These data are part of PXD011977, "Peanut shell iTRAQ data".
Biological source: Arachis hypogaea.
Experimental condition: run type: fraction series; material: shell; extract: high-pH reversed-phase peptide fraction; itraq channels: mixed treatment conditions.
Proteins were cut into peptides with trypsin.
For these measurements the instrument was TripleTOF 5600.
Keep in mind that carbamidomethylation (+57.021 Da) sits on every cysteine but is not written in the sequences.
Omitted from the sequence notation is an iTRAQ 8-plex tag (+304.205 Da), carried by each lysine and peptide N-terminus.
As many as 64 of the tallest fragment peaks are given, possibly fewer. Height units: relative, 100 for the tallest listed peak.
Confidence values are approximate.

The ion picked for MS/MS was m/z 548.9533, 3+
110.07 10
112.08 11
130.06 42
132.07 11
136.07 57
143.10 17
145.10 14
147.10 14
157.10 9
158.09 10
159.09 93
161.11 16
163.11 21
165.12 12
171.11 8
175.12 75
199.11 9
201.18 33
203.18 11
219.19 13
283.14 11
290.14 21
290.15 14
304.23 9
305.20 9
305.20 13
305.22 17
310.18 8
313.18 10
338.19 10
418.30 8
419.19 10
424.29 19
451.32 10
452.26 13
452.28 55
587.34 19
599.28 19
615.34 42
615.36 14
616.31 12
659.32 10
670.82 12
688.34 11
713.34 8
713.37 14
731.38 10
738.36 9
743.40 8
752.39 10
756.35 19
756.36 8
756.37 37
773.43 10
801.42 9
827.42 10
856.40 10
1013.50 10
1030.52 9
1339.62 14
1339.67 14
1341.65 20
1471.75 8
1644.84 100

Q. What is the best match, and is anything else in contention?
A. FYWAPTREDR
P(correct): 98%
Next best: n/a

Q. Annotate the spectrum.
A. y1 175.12, y3 419.19, y8 1030.52, b1 452.28, b2 615.34, b3 801.42, y5-NH3 659.32, y6-NH3 756.36, a1 424.29, a2 587.34, a3 773.43, parent 1644.84, W immonium 159.09

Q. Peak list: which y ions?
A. y1, y3 and y8.

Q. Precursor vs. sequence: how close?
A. Theory gives m/z 548.9527; the error is then +1.1 ppm.

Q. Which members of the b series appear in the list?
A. b1, b2 and b3.